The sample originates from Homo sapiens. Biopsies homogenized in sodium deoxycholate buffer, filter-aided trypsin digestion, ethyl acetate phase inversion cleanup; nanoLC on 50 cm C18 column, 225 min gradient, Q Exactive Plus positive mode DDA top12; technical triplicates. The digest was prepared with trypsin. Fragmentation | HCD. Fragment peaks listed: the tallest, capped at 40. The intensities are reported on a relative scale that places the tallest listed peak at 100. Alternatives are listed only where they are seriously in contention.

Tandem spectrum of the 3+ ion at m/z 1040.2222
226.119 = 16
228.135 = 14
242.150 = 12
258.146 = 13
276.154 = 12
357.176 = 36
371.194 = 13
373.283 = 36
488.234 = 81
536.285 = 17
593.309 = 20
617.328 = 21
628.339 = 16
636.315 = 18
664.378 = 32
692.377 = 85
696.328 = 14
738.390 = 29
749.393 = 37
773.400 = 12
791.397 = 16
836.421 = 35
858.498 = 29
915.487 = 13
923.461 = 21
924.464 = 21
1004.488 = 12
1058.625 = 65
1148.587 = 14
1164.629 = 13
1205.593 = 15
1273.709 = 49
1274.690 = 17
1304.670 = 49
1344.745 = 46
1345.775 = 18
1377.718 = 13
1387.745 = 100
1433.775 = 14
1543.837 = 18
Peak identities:
m/z 373.283: y3
m/z 858.498: y7
m/z 1058.625: y9
m/z 1273.709: y11
m/z 1344.745: y12
m/z 242.150: b2
m/z 371.194: b3
m/z 636.315: b5
m/z 749.393: b6
m/z 836.421: b7
m/z 923.461: b8
m/z 1148.587: b10
m/z 1205.593: b11
m/z 1304.670: b12
m/z 773.400: b14^2+
m/z 628.339: y11-H2O^2+
m/z 226.119: int(PQ)
m/z 228.135: int(VQ)
m/z 357.176: int(QLD)
m/z 924.464: b8 isotope
Best hit: LQEQHLSSPQGVQLDIASQSLDQEILLK with an M+1 precursor
Est. probability: 0.90
Lower-ranked matches: none
PTMs: none
Elemental formula: C135H225N37O47
Theoretical neutral mass: 3116.6354 Da
Bonds covered: 15 of 27
Taxon: Homo sapiens